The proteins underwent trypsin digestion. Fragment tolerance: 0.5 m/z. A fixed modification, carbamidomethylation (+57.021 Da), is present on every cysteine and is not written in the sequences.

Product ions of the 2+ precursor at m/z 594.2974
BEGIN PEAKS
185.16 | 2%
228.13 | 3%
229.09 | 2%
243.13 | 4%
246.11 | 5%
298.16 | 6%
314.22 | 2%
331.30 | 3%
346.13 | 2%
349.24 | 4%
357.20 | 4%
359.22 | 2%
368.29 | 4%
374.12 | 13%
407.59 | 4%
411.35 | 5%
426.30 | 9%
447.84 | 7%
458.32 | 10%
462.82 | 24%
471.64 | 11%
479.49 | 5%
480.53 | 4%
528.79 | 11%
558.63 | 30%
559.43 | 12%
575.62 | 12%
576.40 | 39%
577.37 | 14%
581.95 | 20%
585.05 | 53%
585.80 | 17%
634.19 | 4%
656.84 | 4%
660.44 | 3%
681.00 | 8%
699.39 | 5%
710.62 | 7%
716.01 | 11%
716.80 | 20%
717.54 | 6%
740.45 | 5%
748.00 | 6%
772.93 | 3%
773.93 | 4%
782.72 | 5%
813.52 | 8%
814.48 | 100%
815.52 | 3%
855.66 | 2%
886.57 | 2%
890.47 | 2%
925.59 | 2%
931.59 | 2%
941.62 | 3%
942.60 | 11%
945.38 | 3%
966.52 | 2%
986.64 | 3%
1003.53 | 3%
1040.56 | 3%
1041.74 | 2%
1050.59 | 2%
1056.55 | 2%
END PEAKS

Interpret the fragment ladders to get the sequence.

With a charge of 2+, the precursor at m/z 594.2974 amounts to 1186.580 Da as a neutral molecule.

y ladder as read from the C-terminus, with water plus a proton (19.018) as the base:
y? 185.16: +166.14 = a gap that this step does not resolve
y? 298.16: +113.00 = L/I
y? 426.30: +128.14 = K/Q
y? 717.54: +291.24 = a gap consistent with C(+57.02) + M, or K/Q + Y
y? 814.48: +96.94 = P
y? 942.60: +128.12 = K/Q
y? 1056.55: +113.95 = N
Difference between MH+ and the last y ion: 131.04 = M

Beginning at a proton (1.007), read the b ions from the N-terminus:
b2 246.11: +245.10 = a gap consistent with M + N
b3 374.12: +128.01 = K/Q
b5 634.19: +260.07 = a gap consistent with E + M, or F + L/I, or L/I + M(+15.99), or P + Y
b7 890.47: +256.28 = perhaps K/Q + K/Q
b8 1003.53: +113.06 = L/I
Last b ion to whole peptide (MH+, less water): 166.05 = a gap that this step does not resolve

The complement of y 717.54 lies 163.14 from b 634.19: Y
The complement of y 426.30 lies 128.10 from b 634.19: K/Q

The steps fix MN(K/Q)PY(K/Q)(K/Q)L<gap 166.14>, where a mass stands for residues that they leave open. Each L may be isoleucine.

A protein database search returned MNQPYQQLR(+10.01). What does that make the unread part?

166.14: R(+10.01), 166.109 by calculation
The peptide's calculated mass is 1186.579 Da.

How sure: 99%
What each peak is:
  814.48 y(6)
  585.05 parent-H2O 2+
  374.12 b(3)
  942.60 y(7)
  528.79 y(8) 2+
  426.30 y(3)
  717.54 y(5)
  298.16 y(2)
  699.39 y(5)-H2O
  246.11 b(2)
  357.20 b(3)-NH3
  634.19 b(5)
  1003.53 b(8)
  815.52 y(6) isotope
  228.13 b(2)-H2O
  346.13 a(3)
  359.22 y(5) 2+
  925.59 y(7)-NH3
  890.47 b(7)
  185.16 y(1)
  1056.55 y(8)